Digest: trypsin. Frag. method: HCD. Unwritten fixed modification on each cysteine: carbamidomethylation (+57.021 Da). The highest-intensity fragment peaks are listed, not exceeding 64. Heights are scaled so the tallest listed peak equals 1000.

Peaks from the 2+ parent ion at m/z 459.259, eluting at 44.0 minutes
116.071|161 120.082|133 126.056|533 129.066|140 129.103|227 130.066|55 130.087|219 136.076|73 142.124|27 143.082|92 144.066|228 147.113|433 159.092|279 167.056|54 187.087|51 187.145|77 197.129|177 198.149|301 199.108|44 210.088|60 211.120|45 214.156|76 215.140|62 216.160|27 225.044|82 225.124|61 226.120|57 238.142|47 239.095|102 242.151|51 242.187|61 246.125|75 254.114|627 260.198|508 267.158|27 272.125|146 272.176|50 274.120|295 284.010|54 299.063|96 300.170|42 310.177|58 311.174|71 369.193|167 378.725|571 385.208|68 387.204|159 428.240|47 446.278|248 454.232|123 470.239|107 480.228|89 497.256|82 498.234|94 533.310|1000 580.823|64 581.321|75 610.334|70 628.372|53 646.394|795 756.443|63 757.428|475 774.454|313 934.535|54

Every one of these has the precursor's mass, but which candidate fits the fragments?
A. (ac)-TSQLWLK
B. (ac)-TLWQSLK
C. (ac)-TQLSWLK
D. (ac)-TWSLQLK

Answer: C
The matched b and y ions number 5 for A, 4 for B, 10 for C and 4 for D.

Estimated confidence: firm
Peak labels:
116.071 → a1
129.103 → y1-H2O
130.087 → y1-NH3
144.066 → b1
147.113 → y1
159.092 → Imm-W
214.156 → int QL-CO
242.151 → int QL
242.187 → y2-H2O
246.125 → int SW-CO
254.114 → b2-H2O
260.198 → y2
267.158 → y4++
272.125 → b2
272.176 → int WL-CO
274.120 → int SW
300.170 → int WL
369.193 → int LSW-H2O
378.725 → y6-H2O++
385.208 → b3
387.204 → int LSW
446.278 → y3
454.232 → b4-H2O
533.310 → y4
646.394 → y5
756.443 → y6-H2O
757.428 → y6-NH3
774.454 → y6